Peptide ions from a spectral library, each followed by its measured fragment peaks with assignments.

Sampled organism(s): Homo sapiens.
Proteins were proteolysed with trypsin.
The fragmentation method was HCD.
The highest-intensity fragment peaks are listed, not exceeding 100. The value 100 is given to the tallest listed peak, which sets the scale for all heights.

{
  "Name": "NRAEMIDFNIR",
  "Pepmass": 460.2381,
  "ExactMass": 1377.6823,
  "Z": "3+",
  "ions": {"101.072": 6, "102.055": [5, "E immonium"], "103.055": 3, "104.053": [29, "M immonium"], "110.072": 9, "116.071": 2, "120.081": [95, "F immonium"], "125.108": 2, "129.103": 19, "130.066": 5, "130.087": 15, "136.076": 8, "142.123": 11, "143.118": 17, "147.113": 22, "152.107": 6, "158.092": [5, "y(1)-NH3"], "159.077": 2, "159.092": 9, "161.038": 5, "169.133": 6, "171.113": 11, "173.129": 4, "175.119": [23, "y(1)"], "183.112": 2, "185.166": 2, "187.072": 7, "187.144": 33, "197.128": 9, "199.108": 6, "199.181": 2, "200.104": 2, "200.140": [3, "internal-NI-CO"], "201.123": [5, "internal-ID-CO"], "215.139": 20, "217.136": 6, "221.128": 12, "228.135": [2, "internal-NI"], "229.100": 26, "229.120": [5, "internal-ID"], "233.165": 10, "234.144": 6, "235.106": [11, "internal-DF-CO"], "246.182": 5, "249.124": 8, "254.125": [7, "b(2)-NH3"], "257.161": 6, "258.146": 6, "261.160": 10, "262.118": [2, "internal-FN"], "263.101": [3, "internal-DF"], "263.640": 4, "271.151": [6, "b(2)"], "271.177": [4, "y(2)-NH3"], "272.173": 10, "275.172": 10, "288.203": [9, "y(2)"], "316.113": 2, "342.188": [5, "b(3)"], "344.198": 8, "346.208": 16, "360.228": 2, "362.206": 3, "372.191": 2, "374.721": 19, "377.145": [3, "internal-DFN"], "385.221": [6, "y(3)-NH3"], "402.247": [24, "y(3)"], "403.206": 2, "413.217": 2, "437.251": 3, "443.236": [12, "a(4)"], "445.276": 16, "454.209": [2, "b(4)-NH3"], "471.232": [85, "b(4)"], "476.273": 6, "533.304": 3, "549.315": [45, "y(4)"], "551.335": 2, "558.361": 18, "574.278": [18, "a(5)"], "594.223": 2, "602.271": [90, "b(5)"], "604.266": 4, "604.347": 6, "619.311": 2, "644.325": 2, "646.320": 2, "647.321": [5, "y(5)-NH3"], "651.382": 10, "659.402": 2, "662.331": 13, "664.341": [100, "y(5)"], "687.356": [6, "a(6)"], "705.430": 36, "715.357": [5, "b(6)"], "748.434": 11, "777.421": [12, "y(6)"], "806.474": 19, "830.381": [13, "b(7)"]}
}
Confidence: 0.99